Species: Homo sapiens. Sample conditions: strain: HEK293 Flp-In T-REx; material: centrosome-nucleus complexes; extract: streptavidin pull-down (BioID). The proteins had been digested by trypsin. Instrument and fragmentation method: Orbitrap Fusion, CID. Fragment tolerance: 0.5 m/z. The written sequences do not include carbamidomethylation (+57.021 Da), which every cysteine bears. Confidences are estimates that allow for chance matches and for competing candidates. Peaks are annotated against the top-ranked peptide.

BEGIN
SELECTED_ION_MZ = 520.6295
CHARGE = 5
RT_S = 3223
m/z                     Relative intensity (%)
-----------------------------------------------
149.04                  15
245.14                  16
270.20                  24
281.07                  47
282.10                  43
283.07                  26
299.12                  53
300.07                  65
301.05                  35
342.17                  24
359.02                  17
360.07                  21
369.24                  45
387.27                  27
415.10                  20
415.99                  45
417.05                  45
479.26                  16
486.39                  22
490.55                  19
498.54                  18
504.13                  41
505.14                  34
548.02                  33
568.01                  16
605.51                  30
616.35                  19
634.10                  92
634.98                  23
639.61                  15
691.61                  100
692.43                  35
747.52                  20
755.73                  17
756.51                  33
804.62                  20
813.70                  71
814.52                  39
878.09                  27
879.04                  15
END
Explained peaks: {"270.20": "b3-H2O", "342.17": "y3", "369.24": "b4-H2O", "387.27": "b4", "479.26": "y4", "486.39": "b5", "490.55": "y8++", "548.02": "y9++", "605.51": "y10++", "616.35": "y5", "634.10": "y11++", "691.61": "y12++", "755.73": "y13++", "804.62": "y14-H2O++", "813.70": "y14++", "878.09": "y15++"}
Putative peptide: SVTVVEDDEDEDGDDLLHHHHVS (near certain, 99%)
Mass error: +0.2 ppm
Cleavages seen: 13 of 22
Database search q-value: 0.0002
Precursor neutral mass: 2598.111 Da
Cleavage: one end was not made by the enzyme
Residues whose order the peaks leave open: S1-V4, E6-D8, L16-H18, H21-S23